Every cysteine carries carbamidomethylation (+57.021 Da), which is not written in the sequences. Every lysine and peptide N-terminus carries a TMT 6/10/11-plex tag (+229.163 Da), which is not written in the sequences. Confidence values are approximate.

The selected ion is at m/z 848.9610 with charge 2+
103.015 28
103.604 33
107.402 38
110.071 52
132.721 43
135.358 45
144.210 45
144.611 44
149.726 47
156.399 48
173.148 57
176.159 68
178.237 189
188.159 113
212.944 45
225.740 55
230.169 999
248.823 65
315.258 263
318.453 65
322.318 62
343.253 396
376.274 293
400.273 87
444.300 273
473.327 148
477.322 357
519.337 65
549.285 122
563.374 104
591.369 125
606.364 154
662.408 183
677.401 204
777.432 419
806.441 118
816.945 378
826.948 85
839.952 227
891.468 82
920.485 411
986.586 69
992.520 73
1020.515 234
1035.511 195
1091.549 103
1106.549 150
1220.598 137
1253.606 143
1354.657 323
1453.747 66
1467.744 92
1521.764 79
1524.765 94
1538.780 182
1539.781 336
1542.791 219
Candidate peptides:
1. LTFADNEAETK: high
Mods: only the fixed ones | Chemical formula: C69[13C]8H123N15[15N]2O25 | Monoisotopic mass: 1695.9085 Da | Precursor mass error: -0.6 ppm | Bonds covered: 10 of 10 | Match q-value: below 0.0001 | Source protein: Glutamate--tRNA ligase (EPRS1, A0ABI7W2Q3) | Protein positions: 1396-1406 | Protein's organism: Felis catus | Precursor neutral mass: 1695.907 Da | Residues the ladder does not order: none
Assignments:
mz,ion
230.17,intact tag
315.26,a1
343.25,b1
376.27,y1
444.30,b2
477.32,y2
563.37,a3
591.37,b3
606.36,y3
662.41,b4
677.40,y4
777.43,b5
806.44,y5
839.95,p-18^2
891.47,b6
920.49,y6
992.52,a7
1020.52,b7
1035.51,y7
1091.55,b8
1106.55,y8
1220.60,b9
1253.61,y9
1354.66,y10

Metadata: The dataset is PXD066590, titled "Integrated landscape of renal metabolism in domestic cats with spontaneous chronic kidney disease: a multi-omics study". The sample material stems from Felis catus. Experimental condition: material: kidney cortex. Digestion of the proteins employed trypsin. MS instrument: Orbitrap Fusion Lumos.